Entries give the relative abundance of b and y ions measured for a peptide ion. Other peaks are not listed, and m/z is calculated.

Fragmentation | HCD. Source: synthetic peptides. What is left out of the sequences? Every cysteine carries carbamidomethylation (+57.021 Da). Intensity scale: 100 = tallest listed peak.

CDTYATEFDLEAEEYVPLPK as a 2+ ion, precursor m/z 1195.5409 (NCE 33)
147.113 (I=7.8) <y1>
244.166 (I=83.9) <y2>
357.250 (I=4.9) <y3>
454.302 (I=100.0) <y4>
553.371 (I=18.7) <y5>
716.434 (I=6.7) <y6>
845.477 (I=6.8) <y7>
974.519 (I=7.6) <y8>
1045.556 (I=16.4) <y9>
1174.599 (I=13.9) <y10>
1287.683 (I=5.4) <y11>
1402.710 (I=11.5) <y12>
1549.778 (I=14.3) <y13>
1678.821 (I=4.7) <y14>
1779.869 (I=6.0) <y15>

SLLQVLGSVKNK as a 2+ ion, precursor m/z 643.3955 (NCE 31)
147.113 (I=37.0) <y1>
201.123 (I=6.7) <b2>
314.207 (I=54.3) <b3>
442.266 (I=62.8) <b4>
486.795 (I=3.3) <y9^2+>
575.351 (I=26.1) <y5>
711.440 (I=3.4) <b7>
798.472 (I=0.7) <b8>
844.525 (I=65.1) <y8>
972.584 (I=100.0) <y9>
1085.668 (I=21.6) <y10>

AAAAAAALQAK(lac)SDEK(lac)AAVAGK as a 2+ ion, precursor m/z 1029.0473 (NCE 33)
143.081 (I=15.6) <b2>
147.113 (I=9.9) <y1>
204.134 (I=28.7) <y2>
214.119 (I=53.8) <b3>
275.171 (I=63.2) <y3>
285.156 (I=72.0) <b4>
356.193 (I=90.6) <b5>
374.240 (I=30.5) <y4>
427.230 (I=100.0) <b6>
445.277 (I=29.1) <y5>
498.267 (I=60.4) <b7>
516.314 (I=27.3) <y6>
611.351 (I=20.4) <b8>
716.430 (I=16.3) <y7>
739.410 (I=14.3) <b9>
810.447 (I=13.5) <b10>
845.473 (I=14.9) <y8>
960.500 (I=13.5) <y9>
1010.563 (I=2.5) <b11>
1047.532 (I=45.3) <y10>
1247.648 (I=36.2) <y11>
1318.685 (I=46.3) <y12>
1446.743 (I=24.6) <y13>
1559.828 (I=24.2) <y14>
1630.865 (I=16.8) <y15>
1683.855 (I=1.5) <b17>
1701.902 (I=9.8) <y16>
1772.939 (I=2.4) <y17>

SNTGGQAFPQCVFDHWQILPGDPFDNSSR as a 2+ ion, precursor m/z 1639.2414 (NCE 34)
175.119 (I=9.1) <y1>
202.082 (I=3.2) <b2>
463.226 (I=32.0) <y4>
578.253 (I=4.8) <y5>
616.269 (I=6.4) <b7>
822.374 (I=100.0) <y7>
1091.475 (I=39.5) <y10>
1204.559 (I=9.4) <y11>

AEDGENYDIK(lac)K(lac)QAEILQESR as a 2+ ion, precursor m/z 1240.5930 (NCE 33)
175.119 (I=23.3) <y1>
201.087 (I=13.8) <b2>
262.151 (I=36.5) <y2>
391.194 (I=24.3) <y3>
502.178 (I=8.0) <b5>
519.252 (I=34.5) <y4>
632.336 (I=47.7) <y5>
745.420 (I=44.0) <y6>
779.284 (I=8.2) <b7>
874.463 (I=35.5) <y7>
894.311 (I=14.9) <b8>
945.500 (I=59.1) <y8>
1073.559 (I=56.3) <y9>
1273.675 (I=100.0) <y10>
1473.791 (I=93.8) <y11>
1586.875 (I=32.7) <y12>
1701.902 (I=45.1) <y13>
1864.965 (I=6.9) <y14>
1979.008 (I=8.5) <y15>

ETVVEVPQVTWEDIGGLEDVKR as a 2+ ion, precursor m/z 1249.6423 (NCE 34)
175.119 (I=100.0) <y1>
231.098 (I=35.1) <b2>
330.166 (I=90.6) <b3>
402.282 (I=75.1) <y3>
429.234 (I=84.1) <b4>
558.277 (I=58.8) <b5>
873.479 (I=56.9) <y8>
986.563 (I=88.2) <y9>
1101.590 (I=29.6) <y10>
1230.632 (I=28.4) <y11>
1416.712 (I=20.9) <y12>
1517.759 (I=26.5) <y13>
1841.939 (I=86.1) <y16>

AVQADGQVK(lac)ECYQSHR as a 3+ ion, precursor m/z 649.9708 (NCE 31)
156.593 (I=0.7) <y2^2+>
171.113 (I=100.0) <b2>
175.119 (I=44.3) <y1>
264.138 (I=3.0) <y4^2+>
299.171 (I=43.0) <b3>
312.178 (I=27.7) <y2>
345.670 (I=3.0) <y5^2+>
370.208 (I=7.7) <b4>
399.210 (I=55.8) <y3>
425.685 (I=2.0) <y6^2+>
527.268 (I=30.9) <y4>
590.264 (I=0.3) <y8^2+>
670.315 (I=1.8) <b7>
690.332 (I=28.9) <y5>
732.338 (I=6.8) <y11^2+>
769.384 (I=2.2) <b8>
818.867 (I=21.4) <b14^2+>
850.362 (I=0.4) <y6>
887.397 (I=0.1) <b15^2+>
938.934 (I=5.4) <y15^2+>
969.500 (I=0.7) <b9>
1179.521 (I=0.2) <y8>
1258.573 (I=0.1) <b11>
1636.727 (I=1.8) <b14>

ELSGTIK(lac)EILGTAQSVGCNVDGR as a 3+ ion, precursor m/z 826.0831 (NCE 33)
175.119 (I=8.5) <y1>
232.140 (I=100.0) <y2>
243.134 (I=25.3) <b2>
330.166 (I=29.0) <b3>
347.167 (I=33.4) <y3>
387.187 (I=2.4) <b4>
389.169 (I=4.1) <y7^2+>
446.236 (I=12.7) <y4>
465.743 (I=4.4) <b8^2+>
488.235 (I=8.9) <b5>
522.285 (I=6.4) <b9^2+>
560.279 (I=31.9) <y5>
578.827 (I=3.2) <b10^2+>
601.319 (I=16.6) <b6>
607.337 (I=2.5) <b11^2+>
777.331 (I=41.8) <y7>
800.925 (I=1.4) <b15^2+>
801.435 (I=27.6) <b7>
930.478 (I=38.5) <b8>
958.985 (I=38.5) <b18^2+>
1043.562 (I=34.6) <b9>
1156.646 (I=8.9) <b10>
1213.667 (I=5.4) <b11>
1314.715 (I=4.4) <b12>
1320.596 (I=12.6) <y13>

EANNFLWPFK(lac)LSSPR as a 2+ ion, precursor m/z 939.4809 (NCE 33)
175.119 (I=4.5) <y1>
201.087 (I=1.9) <b2>
272.172 (I=7.3) <y2>
315.130 (I=3.2) <b3>
359.204 (I=2.7) <y3>
429.173 (I=3.5) <b4>
446.236 (I=7.8) <y4>
502.282 (I=1.3) <y8^2+>
559.320 (I=7.5) <y5>
576.241 (I=6.5) <b5>
759.436 (I=3.8) <y6>
875.405 (I=1.1) <b7>
906.504 (I=3.7) <y7>
1003.557 (I=100.0) <y8>
1189.636 (I=55.6) <y9>
1302.720 (I=27.8) <y10>
1449.789 (I=5.2) <y11>
1563.832 (I=1.8) <y12>

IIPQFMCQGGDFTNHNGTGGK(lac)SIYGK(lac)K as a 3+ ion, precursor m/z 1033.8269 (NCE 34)
147.113 (I=66.9) <y1>
227.175 (I=26.5) <b2>
347.229 (I=50.3) <y2>
404.250 (I=71.9) <y3>
567.314 (I=100.0) <y4>
767.430 (I=54.9) <y6>
1081.589 (I=35.0) <y9>
1239.658 (I=61.5) <y11>
1247.555 (I=46.5) <b11>
1495.671 (I=26.6) <b13>

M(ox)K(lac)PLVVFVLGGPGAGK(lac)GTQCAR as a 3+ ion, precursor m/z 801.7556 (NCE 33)
175.119 (I=59.6) <y1>
246.156 (I=6.4) <y2>
329.186 (I=7.0) <b5^2+>
348.159 (I=28.4) <b2>
378.720 (I=9.3) <b6^2+>
406.187 (I=3.7) <y3>
452.254 (I=26.3) <b7^2+>
501.788 (I=21.9) <b8^2+>
558.296 (I=9.4) <b4>
616.296 (I=100.0) <y12^2+>
644.807 (I=23.6) <y13^2+>
657.364 (I=30.9) <b5>
692.314 (I=9.6) <y6>
756.418 (I=75.7) <b15^2+>
756.432 (I=75.7) <b6>
903.501 (I=74.2) <b7>
949.452 (I=19.0) <y8>
1002.569 (I=25.6) <b8>
1077.511 (I=23.4) <y10>
1115.653 (I=6.3) <b9>
1172.675 (I=5.2) <b10>
1231.585 (I=64.2) <y12>
1288.606 (I=25.9) <y13>

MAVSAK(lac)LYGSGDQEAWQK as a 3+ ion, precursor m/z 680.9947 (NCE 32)
147.113 (I=100.0) <y1>
203.085 (I=61.4) <b2>
275.171 (I=24.5) <y2>
302.153 (I=16.4) <b3>
330.673 (I=22.4) <b6^2+>
395.198 (I=4.6) <y6^2+>
452.712 (I=1.5) <y7^2+>
460.222 (I=15.0) <b5>
461.251 (I=26.3) <y3>
481.222 (I=1.9) <y8^2+>
497.257 (I=7.5) <b9^2+>
532.288 (I=33.5) <y4>
553.249 (I=2.7) <y10^2+>
660.339 (I=30.2) <b6>
661.330 (I=33.0) <y5>
691.323 (I=1.2) <y12^2+>
773.423 (I=15.1) <b7>
789.389 (I=20.3) <y6>
791.381 (I=4.5) <y13^2+>
826.899 (I=0.9) <y14^2+>
883.906 (I=2.8) <b16^2+>
904.416 (I=7.4) <y7>
961.437 (I=19.5) <y8>
993.507 (I=1.4) <b9>
1048.469 (I=27.9) <y9>
1105.491 (I=59.7) <y10>
1137.561 (I=1.2) <b11>
1252.588 (I=1.2) <b12>
1268.554 (I=26.3) <y11>
1381.638 (I=6.4) <y12>
1581.754 (I=0.5) <y13>